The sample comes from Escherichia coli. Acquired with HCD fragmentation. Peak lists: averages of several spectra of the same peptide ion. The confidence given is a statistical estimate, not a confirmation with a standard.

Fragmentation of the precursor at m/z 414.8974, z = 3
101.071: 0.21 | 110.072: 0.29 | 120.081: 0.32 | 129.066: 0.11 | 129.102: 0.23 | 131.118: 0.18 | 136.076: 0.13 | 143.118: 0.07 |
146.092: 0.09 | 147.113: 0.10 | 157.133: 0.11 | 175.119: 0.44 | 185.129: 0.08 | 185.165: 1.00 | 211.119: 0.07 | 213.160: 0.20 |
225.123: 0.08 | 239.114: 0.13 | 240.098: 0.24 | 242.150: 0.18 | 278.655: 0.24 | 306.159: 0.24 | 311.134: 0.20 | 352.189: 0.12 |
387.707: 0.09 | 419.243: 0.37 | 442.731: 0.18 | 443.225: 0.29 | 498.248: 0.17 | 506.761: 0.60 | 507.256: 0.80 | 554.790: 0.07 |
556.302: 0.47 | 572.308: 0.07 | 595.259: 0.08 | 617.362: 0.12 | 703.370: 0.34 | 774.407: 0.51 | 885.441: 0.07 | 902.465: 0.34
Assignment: VLQQAFHLMR - 0.99
PTMs: none; Formula: C56H91N17O13S; Intensity explained: 69%; Taxon: Escherichia coli
Fragment assignments: 185.17 a2, 507.26 y8-17^2, 774.41 y6, 556.30 y4, 175.12 y1, 419.24 y3, 703.37 y5, 902.47 y7, 120.08 Imm-F, 110.07 Imm-H, 443.23 y7-17^2, 278.66 y4^2, 306.16 y2, 101.07 Imm-Q, 213.16 b2, 242.15 int LQ, 352.19 y5^2, 387.71 y6^2, 885.44 y7-17, 572.31 y9^2